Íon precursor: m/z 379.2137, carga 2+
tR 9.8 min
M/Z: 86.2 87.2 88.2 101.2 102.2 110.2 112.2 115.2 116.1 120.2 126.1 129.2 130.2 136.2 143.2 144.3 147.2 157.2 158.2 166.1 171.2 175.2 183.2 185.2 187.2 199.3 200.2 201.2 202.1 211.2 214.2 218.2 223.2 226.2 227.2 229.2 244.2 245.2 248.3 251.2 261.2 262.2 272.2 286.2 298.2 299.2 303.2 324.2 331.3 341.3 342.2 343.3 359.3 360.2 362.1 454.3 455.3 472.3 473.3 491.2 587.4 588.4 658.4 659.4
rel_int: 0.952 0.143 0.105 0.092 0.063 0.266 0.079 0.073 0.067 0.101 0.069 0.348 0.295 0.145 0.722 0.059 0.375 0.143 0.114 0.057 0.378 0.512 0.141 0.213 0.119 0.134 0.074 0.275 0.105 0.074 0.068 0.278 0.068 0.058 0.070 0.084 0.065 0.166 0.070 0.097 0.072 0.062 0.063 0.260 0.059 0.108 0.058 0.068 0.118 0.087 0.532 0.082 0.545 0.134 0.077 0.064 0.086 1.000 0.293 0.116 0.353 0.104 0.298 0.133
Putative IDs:
1. VADLPSR, probability 99%
Molecular formula: C32H56N10O11
Precursor mass error: -0.2 ppm
Matched intensity: 57%
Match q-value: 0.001
Protein match: Staphylococcal nuclease domain-containing protein 1 (LOC552259, A0A7M7R8D2)
Protein positions: 762-768
Order not shown by the fragments: none
Explained peaks:
86.2: Imm-L/I
143.2: a2
157.2: y1-H2O
171.2: b2
175.2: y1
244.2: y2-H2O
245.2: y2-NH3
262.2: y2
286.2: b3
341.3: y3-H2O
342.2: y3-NH3
359.3: y3
360.2: y3 13C
454.3: y4-H2O
455.3: y4-NH3
472.3: y4
473.3: y4 13C
587.4: y5
588.4: y5 13C
658.4: y6
659.4: y6 13C

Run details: The sample originates from Apis mellifera. Experimental condition: material: hemocytes; extract: cell-surface tryptic shaving peptides. Digestion: trypsin. Acquisition: HCD on Orbitrap Exploris 240. The fragment scans are low resolution (about ±0.5 m/z).